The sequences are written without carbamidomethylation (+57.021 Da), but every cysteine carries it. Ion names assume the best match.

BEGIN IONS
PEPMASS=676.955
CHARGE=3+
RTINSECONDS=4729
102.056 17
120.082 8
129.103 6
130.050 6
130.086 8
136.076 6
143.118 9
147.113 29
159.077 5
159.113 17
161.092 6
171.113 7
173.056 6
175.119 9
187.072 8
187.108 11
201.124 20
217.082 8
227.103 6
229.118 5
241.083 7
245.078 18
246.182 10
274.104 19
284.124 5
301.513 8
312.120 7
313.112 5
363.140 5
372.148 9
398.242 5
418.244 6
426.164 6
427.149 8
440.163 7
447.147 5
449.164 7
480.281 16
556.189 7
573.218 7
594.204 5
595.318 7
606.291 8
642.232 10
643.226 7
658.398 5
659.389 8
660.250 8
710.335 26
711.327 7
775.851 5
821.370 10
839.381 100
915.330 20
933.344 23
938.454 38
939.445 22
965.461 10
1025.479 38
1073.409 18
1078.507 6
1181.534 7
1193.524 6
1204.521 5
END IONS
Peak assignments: 147.113 y1 | 246.182 y2 | 480.281 y4 | 595.318 y5 | 710.335 y6 | 839.381 y7 | 938.454 y8 | 1025.479 y9 | 573.218 b5 | 660.250 b6 | 933.344 b9 | 129.103 y1-H2O | 130.086 y1-NH3 | 821.370 y7-H2O | 1078.507 y10-H2O | 1193.524 y11-H2O | 241.083 b2-NH3 | 312.120 b3-NH3 | 426.164 b4-H2O | 427.149 b4-NH3 | 556.189 b5-NH3 | 642.232 b6-H2O | 643.226 b6-NH3 | 915.330 b9-H2O | 1073.409 b11-H2O | 159.077 int(TG) | 159.113 int(SV-CO) | 173.056 int(GD) | 187.072 int(AD) | 187.108 int(SV) | 201.124 int(VE-CO) | 217.082 int(ES) | 229.118 int(VE) | 245.078 int(DE) | 274.104 int(TGD) | 102.056 Imm-E | 120.082 Imm-F
Candidates, best first: {"QEADESTGDASVEDDSFVK": "99%"}
PTMs: none
Chemical formula: C82H125N21O39
Bonds covered: 11 of 18
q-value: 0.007
Neutral mass: 2027.843 Da
Order not fixed by the main ion series: Q1-E5, T7-D9, S16-F17

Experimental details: Conditions of this sample: organism: Gallus gallus; fraction: high-pH fraction 7. Protein cleavage by trypsin. The instrument was Q Exactive, and the fragmentation method was HCD.